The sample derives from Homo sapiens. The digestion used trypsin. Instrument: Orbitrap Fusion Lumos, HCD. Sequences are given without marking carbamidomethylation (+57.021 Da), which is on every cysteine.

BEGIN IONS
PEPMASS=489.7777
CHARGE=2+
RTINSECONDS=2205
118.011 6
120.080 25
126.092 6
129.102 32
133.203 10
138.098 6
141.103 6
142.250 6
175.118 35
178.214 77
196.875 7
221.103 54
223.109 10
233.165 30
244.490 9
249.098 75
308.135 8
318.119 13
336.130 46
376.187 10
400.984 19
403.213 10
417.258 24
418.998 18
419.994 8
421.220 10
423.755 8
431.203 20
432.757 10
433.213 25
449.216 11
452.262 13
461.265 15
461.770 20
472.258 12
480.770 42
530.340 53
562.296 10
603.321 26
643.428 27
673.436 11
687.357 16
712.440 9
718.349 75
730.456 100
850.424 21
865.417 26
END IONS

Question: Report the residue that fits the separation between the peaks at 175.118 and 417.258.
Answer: The gap equals 242.140 and corresponds to lysine (K) with a diglycine remnant of ubiquitin, which has a residue mass of 242.138.

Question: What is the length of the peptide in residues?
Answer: Its length is 7 residues.

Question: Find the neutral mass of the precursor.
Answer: With 1.00728 as the proton mass, (m/z − 1.00728) × 2 = 977.541 Da.

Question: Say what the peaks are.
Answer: 175.12 (y1), 417.26 (y2), 530.34 (y3), 643.43 (y4), 730.46 (y5), 249.10 (b2), 336.13 (b3), 449.22 (b4), 562.30 (b5), 712.44 (y5-H2O), 318.12 (b3-H2O), 431.20 (b4-H2O), 221.10 (a2), 308.14 (a3), 421.22 (a4), 480.77 (p-H2O^2+)

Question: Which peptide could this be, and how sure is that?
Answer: [-17.0265]-QHSLLK[+114.0429]R, probability 99%

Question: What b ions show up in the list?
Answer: b2, b3, b4 and b5.

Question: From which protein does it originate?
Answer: Small ribosomal subunit protein uS19 (RPS15, P62841), residues 53 to 59.

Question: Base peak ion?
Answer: m/z 730.456, ion y5, the last 5 residues (SLLKR), charge 1+.

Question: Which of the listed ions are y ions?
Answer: y1, y2, y3, y4 and y5.